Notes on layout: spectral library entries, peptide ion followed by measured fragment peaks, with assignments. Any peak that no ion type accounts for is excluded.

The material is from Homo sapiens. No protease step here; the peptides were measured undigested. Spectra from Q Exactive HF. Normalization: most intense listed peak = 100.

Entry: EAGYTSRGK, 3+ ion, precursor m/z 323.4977
74.061 [17] <y1++> / 84.045 [52] <imm. E-H2O> / 84.081 [39] <imm. K-NH3> / 102.055 [30] <a1+> / 129.102 [35] <y1-H2O+> /
136.076 [100] <imm. Y> / 183.077 [31] <b2-H2O+> / 420.220 [17] <y8++> / 447.268 [46] <y4+> / 530.304 [9] <y5-H2O+> /
548.315 [88] <y5+>
Confidence in the match: 99%

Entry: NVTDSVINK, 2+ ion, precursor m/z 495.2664
72.082 [30] <imm. V> / 84.081 [25] <imm. K-NH3> / 87.056 [6] <a1+> / 88.040 [17] <imm. D> / 129.103 [33] <y1-H2O+> /
130.087 [13] <y1-NH3+> / 147.113 [14] <y1+> / 186.124 [100] <a2+> / 214.119 [21] <b2+> / 261.156 [22] <y2+> /
304.114 [6] <int TDS> / 374.240 [12] <y3+> / 403.183 [10] <int VTDS> / 560.341 [9] <y5+> / 776.415 [43] <y7+>
Confidence in the match: 99%

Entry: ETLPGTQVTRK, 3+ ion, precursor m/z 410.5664
86.097 [100] <imm. L/I> / 102.056 [5] <a1+> / 129.103 [17] <y1-H2O+> / 155.082 [14] <int PG> / 203.103 [3] <a2+> /
213.087 [8] <b2-H2O+> / 256.129 [3] <int PGT> / 404.263 [7] <y3+> / 434.755 [3] <y8-H2O++> / 503.330 [12] <y4+> /
631.389 [7] <y5+> / 732.437 [12] <y6+> / 789.458 [28] <y7+> / 886.510 [21] <y8+>
Confidence in the match: 99%